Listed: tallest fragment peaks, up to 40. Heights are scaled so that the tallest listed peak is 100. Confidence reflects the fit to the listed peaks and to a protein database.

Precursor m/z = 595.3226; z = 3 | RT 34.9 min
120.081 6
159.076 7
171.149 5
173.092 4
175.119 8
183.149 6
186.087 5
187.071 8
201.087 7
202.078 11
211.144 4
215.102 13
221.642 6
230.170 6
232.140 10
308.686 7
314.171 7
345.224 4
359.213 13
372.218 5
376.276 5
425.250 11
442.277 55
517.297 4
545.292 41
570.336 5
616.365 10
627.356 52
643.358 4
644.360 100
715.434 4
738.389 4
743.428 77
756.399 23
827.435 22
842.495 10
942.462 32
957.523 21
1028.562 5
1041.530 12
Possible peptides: {"[+229.1629]-EWVVVDAEGQPLGR": 0.99}
Bond coverage: 13 of 13
Stretches of unproven order: none
Marked peaks: 644.360 -> b3, 743.428 -> b4, 442.277 -> y4, 627.356 -> y6, 545.292 -> b2, 942.462 -> y9, 756.399 -> y7, 827.435 -> y8, 957.523 -> b6, 359.213 -> b1, 215.102 -> internal VD, 1041.530 -> y10, 425.250 -> y4-NH3, 616.365 -> a3, 232.140 -> y2, 842.495 -> b5, 187.071 -> internal DA, 175.119 -> y1, 201.087 -> internal AE, 159.076 -> internal DA-CO, 314.171 -> internal VVD, 221.642 -> y4(2+), 230.170 -> intact tag, 183.149 -> internal PL-CO, 186.087 -> internal GQ, 570.336 -> y5, 1028.562 -> b7, 345.224 -> y3, 517.297 -> a2, 211.144 -> internal PL, 715.434 -> a4, 173.092 -> internal AE-CO, 738.389 -> y7-H2O

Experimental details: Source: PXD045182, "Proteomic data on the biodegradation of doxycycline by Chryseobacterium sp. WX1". The sample is from Chryseobacterium sp. P567. Sample details: strain: WX1; material: cells; time: 24 h; medium: doxycycline degradation medium. Protein digestion was performed with trypsin. The spectra come from Orbitrap Exploris 480, and fragmentation was by HCD.